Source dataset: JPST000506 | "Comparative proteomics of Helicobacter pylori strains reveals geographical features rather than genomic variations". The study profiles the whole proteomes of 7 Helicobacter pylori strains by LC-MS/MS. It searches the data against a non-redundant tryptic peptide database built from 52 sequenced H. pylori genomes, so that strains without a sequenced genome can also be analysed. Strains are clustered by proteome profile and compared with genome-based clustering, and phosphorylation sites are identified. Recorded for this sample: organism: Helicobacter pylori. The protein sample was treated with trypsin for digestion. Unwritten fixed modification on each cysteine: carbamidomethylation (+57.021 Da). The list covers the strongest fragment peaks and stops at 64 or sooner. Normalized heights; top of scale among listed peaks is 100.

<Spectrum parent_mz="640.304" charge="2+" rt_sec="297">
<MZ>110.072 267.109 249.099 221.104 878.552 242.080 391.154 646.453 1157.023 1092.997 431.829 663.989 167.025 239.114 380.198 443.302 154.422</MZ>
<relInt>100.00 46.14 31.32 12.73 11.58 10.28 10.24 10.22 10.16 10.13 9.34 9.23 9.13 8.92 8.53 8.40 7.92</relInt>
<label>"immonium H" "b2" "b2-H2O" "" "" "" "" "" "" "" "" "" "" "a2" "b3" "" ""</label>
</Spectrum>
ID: EHLYTM[Oxidation]DNLK
Probability correct: 60%